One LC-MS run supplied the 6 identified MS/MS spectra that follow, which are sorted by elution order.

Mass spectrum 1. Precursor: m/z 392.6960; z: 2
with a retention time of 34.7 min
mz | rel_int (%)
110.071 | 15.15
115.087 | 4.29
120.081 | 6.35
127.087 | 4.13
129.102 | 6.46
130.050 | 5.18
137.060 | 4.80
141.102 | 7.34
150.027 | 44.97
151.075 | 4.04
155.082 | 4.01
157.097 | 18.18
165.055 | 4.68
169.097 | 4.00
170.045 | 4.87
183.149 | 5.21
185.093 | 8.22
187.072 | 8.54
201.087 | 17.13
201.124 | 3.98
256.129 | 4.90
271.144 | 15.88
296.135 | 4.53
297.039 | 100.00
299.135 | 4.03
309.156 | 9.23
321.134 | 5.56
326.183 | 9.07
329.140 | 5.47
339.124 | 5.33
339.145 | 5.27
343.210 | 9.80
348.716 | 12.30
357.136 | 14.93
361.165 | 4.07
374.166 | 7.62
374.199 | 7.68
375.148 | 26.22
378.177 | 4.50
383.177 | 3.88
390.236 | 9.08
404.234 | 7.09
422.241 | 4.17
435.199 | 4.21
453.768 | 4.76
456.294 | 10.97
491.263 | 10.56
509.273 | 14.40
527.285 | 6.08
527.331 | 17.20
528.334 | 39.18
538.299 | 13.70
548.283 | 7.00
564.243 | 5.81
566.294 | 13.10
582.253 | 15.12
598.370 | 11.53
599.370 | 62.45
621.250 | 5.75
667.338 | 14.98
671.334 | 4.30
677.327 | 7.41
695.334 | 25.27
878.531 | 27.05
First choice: LPGPGSGEA
Certainty: fairly high
Modified residues: none
Calculated monoisotopic mass: 783.3763 Da
Organism: Homo sapiens
Assigned peaks:
- 422.241: b5
- 509.273: b6 +S
- 566.294: b7 +G
- 695.334: b8 +E
- 201.087: y2-H2O
- 404.234: b5-H2O
- 491.263: b6-H2O
- 548.283: b7-H2O
- 677.327: b8-H2O
- 183.149: a2
- 538.299: a7
- 667.338: a8

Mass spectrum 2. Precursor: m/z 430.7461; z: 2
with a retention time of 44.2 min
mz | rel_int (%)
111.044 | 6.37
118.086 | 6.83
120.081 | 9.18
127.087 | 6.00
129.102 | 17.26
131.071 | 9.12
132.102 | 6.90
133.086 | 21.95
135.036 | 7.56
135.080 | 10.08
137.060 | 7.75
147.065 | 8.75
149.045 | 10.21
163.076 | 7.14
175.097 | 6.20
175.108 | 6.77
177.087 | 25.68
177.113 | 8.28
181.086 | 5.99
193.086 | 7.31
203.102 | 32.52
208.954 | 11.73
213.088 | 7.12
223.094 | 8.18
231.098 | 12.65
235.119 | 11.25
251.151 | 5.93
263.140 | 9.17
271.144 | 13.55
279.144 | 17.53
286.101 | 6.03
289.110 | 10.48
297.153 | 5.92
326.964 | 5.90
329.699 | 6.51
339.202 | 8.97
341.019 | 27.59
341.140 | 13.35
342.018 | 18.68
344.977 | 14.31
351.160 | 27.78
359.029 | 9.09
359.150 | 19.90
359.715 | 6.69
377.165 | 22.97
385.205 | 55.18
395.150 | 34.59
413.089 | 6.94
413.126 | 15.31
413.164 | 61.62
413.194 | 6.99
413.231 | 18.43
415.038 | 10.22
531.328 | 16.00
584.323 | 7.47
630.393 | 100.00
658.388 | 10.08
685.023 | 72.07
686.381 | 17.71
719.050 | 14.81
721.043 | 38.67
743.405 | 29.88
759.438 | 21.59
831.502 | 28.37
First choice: TEVRSLGV
Certainty: fairly high
Modified residues: none
Calculated monoisotopic mass: 859.4763 Da
Organism: Homo sapiens
Assigned peaks:
- 118.086: y1 +V
- 175.108: y2 +G
- 531.328: y5 +RSL
- 630.393: y6 +V
- 759.438: y7 +E
- 231.098: b2 +TE
- 686.381: b6
- 743.405: b7 +G
- 213.088: b2-H2O
- 203.102: a2
- 658.388: a6

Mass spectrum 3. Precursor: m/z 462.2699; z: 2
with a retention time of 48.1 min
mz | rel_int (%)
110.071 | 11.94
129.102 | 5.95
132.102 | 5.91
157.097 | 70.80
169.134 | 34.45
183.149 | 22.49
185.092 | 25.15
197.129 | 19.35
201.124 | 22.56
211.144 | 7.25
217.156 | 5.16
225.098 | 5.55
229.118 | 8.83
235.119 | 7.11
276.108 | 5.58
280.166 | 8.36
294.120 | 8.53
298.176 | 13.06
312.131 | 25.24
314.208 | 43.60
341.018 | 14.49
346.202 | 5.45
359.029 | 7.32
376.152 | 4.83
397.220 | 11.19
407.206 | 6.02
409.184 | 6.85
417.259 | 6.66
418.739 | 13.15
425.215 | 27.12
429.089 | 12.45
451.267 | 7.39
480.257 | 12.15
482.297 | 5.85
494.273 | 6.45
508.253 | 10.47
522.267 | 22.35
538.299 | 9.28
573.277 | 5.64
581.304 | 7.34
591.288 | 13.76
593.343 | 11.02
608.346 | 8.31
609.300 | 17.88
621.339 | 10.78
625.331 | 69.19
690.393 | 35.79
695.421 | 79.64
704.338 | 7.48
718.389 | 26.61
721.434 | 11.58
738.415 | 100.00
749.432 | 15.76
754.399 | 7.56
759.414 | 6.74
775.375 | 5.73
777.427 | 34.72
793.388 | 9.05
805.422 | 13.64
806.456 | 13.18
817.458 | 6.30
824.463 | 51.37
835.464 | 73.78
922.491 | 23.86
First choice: VEGRPPIGV
Certainty: high
Modified residues: none
Calculated monoisotopic mass: 922.5236 Da
Organism: Homo sapiens
Assigned peaks:
- 482.297: y5
- 695.421: y7 +GR
- 824.463: y8 +E
- 229.118: b2 +VE
- 749.432: b7
- 806.456: b8 +G
- 157.097: y2-H2O
- 425.215: b4-NH3
- 522.267: b5-NH3
- 201.124: a2
- 721.434: a7
Likely co-fragmented peptide: SPLSSHPVV (2+, m/z 461.75): b2 185.092, y2 217.156, b3 298.176, y3 314.208, y4 451.267, y5 538.299, b6 609.300, y6 625.331, y7 738.415, b8 805.422, y8 835.464

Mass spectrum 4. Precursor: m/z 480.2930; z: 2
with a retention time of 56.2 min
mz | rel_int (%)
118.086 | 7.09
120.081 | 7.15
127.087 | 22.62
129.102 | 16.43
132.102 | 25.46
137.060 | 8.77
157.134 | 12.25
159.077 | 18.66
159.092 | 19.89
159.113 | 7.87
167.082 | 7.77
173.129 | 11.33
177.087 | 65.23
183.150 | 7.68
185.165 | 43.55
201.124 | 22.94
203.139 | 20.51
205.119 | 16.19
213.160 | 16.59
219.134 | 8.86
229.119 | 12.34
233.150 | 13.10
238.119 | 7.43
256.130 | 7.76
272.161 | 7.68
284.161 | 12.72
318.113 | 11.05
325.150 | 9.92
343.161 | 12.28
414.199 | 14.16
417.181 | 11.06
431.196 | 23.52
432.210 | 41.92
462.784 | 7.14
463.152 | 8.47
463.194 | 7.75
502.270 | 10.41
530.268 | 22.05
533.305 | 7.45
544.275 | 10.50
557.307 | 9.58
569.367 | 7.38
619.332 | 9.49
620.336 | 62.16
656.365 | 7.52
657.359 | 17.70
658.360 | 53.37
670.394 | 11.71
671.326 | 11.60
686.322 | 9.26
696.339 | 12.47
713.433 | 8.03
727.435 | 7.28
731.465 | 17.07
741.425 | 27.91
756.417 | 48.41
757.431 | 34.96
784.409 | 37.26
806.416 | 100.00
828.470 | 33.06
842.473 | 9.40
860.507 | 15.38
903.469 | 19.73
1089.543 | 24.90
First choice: VEKVLASTI
Certainty: fairly high
Modified residues: none
Calculated monoisotopic mass: 958.5699 Da
Organism: Homo sapiens
Assigned peaks:
- 132.102: y1 +I
- 233.150: y2 +T
- 731.465: y7
- 860.507: y8 +E
- 229.119: b2 +VE
- 569.367: b5 +KVL
- 727.435: b7 +AS
- 201.124: a2
Likely co-fragmented peptide: GPWSRSLSA (2+, m/z 480.75): y2 177.087, y5 533.305, y6 620.336, b6 671.326, b7 784.409, y7 806.416, y8 903.469

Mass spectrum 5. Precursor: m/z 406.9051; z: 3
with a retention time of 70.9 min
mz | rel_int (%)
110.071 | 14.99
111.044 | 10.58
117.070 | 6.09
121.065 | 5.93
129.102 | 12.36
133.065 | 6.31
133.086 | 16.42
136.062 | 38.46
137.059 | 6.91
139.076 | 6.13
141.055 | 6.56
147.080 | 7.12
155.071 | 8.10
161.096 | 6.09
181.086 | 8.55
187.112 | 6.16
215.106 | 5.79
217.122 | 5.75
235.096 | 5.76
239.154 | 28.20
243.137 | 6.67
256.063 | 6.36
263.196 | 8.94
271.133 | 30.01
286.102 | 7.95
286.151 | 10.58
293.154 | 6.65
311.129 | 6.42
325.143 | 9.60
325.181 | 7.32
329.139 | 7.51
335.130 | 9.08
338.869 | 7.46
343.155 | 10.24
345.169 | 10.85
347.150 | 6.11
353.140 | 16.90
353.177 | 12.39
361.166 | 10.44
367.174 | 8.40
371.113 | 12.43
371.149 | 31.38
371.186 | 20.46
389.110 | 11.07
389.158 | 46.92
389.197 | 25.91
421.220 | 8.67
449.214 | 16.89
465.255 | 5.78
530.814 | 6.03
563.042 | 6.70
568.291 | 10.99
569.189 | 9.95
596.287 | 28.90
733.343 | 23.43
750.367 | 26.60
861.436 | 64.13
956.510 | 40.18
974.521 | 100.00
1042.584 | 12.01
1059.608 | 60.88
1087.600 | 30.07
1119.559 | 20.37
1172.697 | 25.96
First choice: REYFHKLLI
Certainty: high
Modified residues: none
Calculated monoisotopic mass: 1217.6921 Da
Organism: Homo sapiens
Assigned peaks:
- 286.151: b2 +RE
- 449.214: b3 +Y
- 596.287: b4 +F
- 733.343: b5 +H
- 367.174: b5(2+)
- 861.436: b6 +K
- 974.521: b7 +L
- 1087.600: b8 +L
- 956.510: b7-H2O
- 421.220: a3
- 568.291: a4
- 1059.608: a8
- 110.071: Imm-H

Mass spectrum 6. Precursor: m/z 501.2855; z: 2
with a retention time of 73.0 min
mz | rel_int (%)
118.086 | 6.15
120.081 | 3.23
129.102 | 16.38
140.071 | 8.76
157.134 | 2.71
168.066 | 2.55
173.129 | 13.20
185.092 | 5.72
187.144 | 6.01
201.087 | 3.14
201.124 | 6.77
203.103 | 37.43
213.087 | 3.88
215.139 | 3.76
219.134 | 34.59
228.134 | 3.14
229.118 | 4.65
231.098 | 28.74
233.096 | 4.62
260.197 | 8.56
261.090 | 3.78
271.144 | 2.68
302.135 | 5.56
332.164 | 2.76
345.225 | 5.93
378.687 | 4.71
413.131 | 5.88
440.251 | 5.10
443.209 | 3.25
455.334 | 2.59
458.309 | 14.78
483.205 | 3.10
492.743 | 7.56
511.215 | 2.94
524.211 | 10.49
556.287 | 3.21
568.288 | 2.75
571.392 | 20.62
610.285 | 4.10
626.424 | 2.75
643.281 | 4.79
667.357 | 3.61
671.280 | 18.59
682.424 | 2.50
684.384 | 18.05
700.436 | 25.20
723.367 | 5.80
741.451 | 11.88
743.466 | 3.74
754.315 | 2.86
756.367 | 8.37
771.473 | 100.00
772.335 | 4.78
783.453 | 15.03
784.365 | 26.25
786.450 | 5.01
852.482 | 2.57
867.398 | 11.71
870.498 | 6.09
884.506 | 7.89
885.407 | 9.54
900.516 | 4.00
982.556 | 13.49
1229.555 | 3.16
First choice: TEAELIRGI
Certainty: high
Modified residues: none
Calculated monoisotopic mass: 1000.5553 Da
Organism: Homo sapiens
Assigned peaks:
- 345.225: y3 +RGI
- 458.309: y4 +I
- 571.392: y5 +L
- 700.436: y6 +E
- 771.473: y7 +A
- 900.516: y8 +E
- 231.098: b2 +TE
- 302.135: b3 +A
- 682.424: y6-H2O
- 213.087: b2-H2O
- 203.103: a2

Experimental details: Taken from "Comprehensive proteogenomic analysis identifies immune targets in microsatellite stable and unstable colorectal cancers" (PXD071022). Sample source (organism): Homo sapiens. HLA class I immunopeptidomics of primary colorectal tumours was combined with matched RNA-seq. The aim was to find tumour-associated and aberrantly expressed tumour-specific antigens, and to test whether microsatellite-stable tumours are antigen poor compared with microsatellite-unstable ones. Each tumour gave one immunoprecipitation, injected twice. Conditions of this sample: material: primary tumor tissue (large intestine); clinical group: mucinous adenocarcinoma; extract: HLA class I peptides (W6/32 immunoprecipitation). The workflow contained no protease digestion step. Instrument = Orbitrap Ascend.